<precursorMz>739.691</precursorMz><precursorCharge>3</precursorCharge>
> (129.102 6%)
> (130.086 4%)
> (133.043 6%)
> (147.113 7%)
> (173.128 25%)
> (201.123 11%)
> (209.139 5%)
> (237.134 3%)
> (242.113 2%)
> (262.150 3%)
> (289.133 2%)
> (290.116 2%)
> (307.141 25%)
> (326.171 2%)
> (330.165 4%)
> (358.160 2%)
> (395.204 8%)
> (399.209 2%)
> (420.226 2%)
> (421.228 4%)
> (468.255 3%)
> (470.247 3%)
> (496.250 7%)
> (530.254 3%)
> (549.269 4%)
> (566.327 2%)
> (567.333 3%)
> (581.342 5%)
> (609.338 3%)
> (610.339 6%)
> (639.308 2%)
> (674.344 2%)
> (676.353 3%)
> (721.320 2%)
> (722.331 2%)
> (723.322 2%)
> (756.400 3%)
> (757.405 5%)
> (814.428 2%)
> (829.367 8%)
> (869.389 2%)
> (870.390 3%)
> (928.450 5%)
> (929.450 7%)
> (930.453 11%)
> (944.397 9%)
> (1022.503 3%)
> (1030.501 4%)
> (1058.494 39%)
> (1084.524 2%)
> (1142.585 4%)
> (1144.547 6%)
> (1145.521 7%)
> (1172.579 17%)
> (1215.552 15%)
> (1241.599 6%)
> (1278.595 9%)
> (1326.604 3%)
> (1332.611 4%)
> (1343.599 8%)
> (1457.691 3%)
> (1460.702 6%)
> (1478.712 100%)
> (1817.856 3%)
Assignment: SLEASTATLQASLDAC(cam)QAHSR (0.90)
Modifications: carbamidomethylation on C16; Theoretical neutral mass: 2216.0492 Da; Cleavages seen: 9 of 20; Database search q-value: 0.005; Precursor neutral mass: 2216.051 Da; Order not fixed by the main ion series: S1-L2, A4-L9, A11-L13, A15-Q17, S20-R21
Annotation:
  262.150 y2 +SR
  399.209 y3 +H
  470.247 y4 +A
  829.367 y7 +AC(cam)Q
  944.397 y8 +D
  1215.552 y11 +ASL
  1343.599 y12 +Q
  201.123 b2 +SL
  330.165 b3 +E
  173.128 a2
  133.043 immonium C(cam)

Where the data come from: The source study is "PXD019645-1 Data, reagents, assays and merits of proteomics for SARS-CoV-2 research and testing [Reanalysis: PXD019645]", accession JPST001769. Digest: trypsin. The mass spectrometer was Orbitrap Fusion Lumos.